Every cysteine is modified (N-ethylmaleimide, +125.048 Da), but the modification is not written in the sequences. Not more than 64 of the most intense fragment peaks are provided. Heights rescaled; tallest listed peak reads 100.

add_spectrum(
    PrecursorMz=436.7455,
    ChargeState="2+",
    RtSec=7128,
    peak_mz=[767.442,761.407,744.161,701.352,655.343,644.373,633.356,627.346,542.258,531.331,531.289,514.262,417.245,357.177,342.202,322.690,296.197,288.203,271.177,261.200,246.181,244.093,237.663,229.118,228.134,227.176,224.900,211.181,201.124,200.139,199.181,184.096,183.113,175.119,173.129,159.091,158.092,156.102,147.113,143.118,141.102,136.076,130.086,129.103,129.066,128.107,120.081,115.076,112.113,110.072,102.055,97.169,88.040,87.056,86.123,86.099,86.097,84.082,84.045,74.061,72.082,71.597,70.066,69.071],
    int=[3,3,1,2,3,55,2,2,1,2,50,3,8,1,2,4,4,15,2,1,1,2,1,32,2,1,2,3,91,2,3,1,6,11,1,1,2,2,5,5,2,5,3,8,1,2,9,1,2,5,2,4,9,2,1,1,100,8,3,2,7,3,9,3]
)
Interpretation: DLINELR
P(correct): 0.95
PTMs: none
Monoisotopic mass: 871.4763 Da
Mass error: +0.1 ppm
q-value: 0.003
Protein: Nuclear pore complex protein Nup88 (mbo, Q9GYU8)
Taxon: Drosophila melanogaster
Order not shown by the fragments: D1-L2
Assigned peaks:
- immonium L/I, 86.10
- a2, 201.12
- y5, 644.37
- y4, 531.29
- b2, 229.12
- y2, 288.20
- y1, 175.12
- a1, 88.04
- y3, 417.25
- y5++, 322.69
- int LI-CO, 199.18
- y4-NH3, 514.26
- immonium E-H2O, 84.05
- y5-NH3, 627.35
- y1-NH3, 158.09
- int IN, 228.13
- int IN-CO, 200.14
- immonium E, 102.06
- y2-NH3, 271.18
- immonium N, 87.06
- int NE, 244.09
- b3, 342.20
- int INE, 357.18
- int LI, 227.18

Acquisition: Source organism: Drosophila melanogaster. Sample conditions: strain: S2R+; material: cells; genotype: control knockdown (lacZ dsRNA). Digest: trypsin. MS/MS on Q Exactive Plus, fragmentation by HCD.